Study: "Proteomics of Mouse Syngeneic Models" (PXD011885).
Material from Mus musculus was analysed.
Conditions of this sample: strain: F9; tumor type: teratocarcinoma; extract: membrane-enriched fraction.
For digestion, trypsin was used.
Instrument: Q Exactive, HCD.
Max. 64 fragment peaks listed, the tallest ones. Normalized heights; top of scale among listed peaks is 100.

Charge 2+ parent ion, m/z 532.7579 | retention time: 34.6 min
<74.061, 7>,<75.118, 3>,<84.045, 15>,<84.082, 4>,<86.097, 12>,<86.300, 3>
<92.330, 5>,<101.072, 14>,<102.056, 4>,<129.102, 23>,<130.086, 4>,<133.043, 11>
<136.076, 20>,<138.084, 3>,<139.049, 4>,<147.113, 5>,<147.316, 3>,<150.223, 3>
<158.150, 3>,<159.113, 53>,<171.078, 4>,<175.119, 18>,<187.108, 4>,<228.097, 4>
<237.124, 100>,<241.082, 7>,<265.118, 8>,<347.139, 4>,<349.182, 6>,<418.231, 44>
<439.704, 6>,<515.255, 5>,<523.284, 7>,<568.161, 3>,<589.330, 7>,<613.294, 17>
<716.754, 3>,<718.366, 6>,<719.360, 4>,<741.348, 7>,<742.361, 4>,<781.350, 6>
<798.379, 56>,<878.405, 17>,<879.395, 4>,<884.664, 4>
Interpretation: SVC[Carbamidomethyl]EGSNALK - 0.90
Modifications: carbamidomethylation on C3
Chemical formula: C42H73N13O17S
Bonds covered: 4 of 9
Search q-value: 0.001
Precursor neutral mass: 1063.501 Da
Residues whose order the peaks leave open: S1-V2, G5-L9
Peak identities:
m/z 147.113: y1+ +K
m/z 589.330: y6+
m/z 718.366: y7+ +E
m/z 878.405: y8+ +C[Carbamidomethyl]
m/z 439.704: y8++
m/z 187.108: b2+ +SV
m/z 347.139: b3+ +C[Carbamidomethyl]
m/z 129.102: y1-H2O+
m/z 130.086: y1-NH3+
m/z 159.113: a2+
m/z 84.045: immonium E-H2O
m/z 84.082: immonium K-NH3
m/z 86.097: immonium L/I
m/z 102.056: immonium E
m/z 133.043: immonium C(cam)